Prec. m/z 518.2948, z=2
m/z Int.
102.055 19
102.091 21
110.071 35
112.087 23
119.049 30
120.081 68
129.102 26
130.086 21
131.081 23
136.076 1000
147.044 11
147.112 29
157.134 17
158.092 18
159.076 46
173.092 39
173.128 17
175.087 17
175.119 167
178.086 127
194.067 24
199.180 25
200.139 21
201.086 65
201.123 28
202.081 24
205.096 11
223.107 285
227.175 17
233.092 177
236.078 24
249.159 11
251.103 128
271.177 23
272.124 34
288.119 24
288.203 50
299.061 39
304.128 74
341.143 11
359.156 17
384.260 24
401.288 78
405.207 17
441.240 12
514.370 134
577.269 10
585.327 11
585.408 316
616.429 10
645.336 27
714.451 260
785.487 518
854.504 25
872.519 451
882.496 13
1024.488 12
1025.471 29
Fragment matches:
y1: 175.119
y2: 288.203
y3: 401.288
y4: 514.370
y5: 585.408
y6: 714.451
y7: 785.487
y8: 872.519
b2: 251.103
y1-NH3: 158.092
y2-NH3: 271.177
y3-NH3: 384.260
y8-H2O: 854.504
b2-H2O: 233.092
b3-H2O: 304.128
a2: 223.107
internal-SA-CO: 131.081
internal-SA: 159.076
internal-AE-CO: 173.092
internal-LL-CO: 199.180
internal-AE: 201.086
internal-LL: 227.175
internal-AEA: 272.124
internal-SAE: 288.119
internal-SAEA: 359.156
Imm-E: 102.055
Imm-R-NH3: 112.087
Imm-Y: 136.076
Top candidate: YSAEALLLR [0.99]
Chemical formula: C47H78N12O14; Precursor mass error: -1.0 ppm; Explained intensity: 84%; Bonds covered: 8 of 8; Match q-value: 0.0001; Taxon: Danio rerio

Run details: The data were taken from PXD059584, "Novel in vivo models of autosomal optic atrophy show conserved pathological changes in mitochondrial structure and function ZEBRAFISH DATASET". The analysed material came from Danio rerio. The sample: material: larval heads. Digestion: trypsin. Tandem mass spectra were obtained on Q Exactive. Where isotope peaks gave a fragment's charge, it was converted to its singly charged m/z.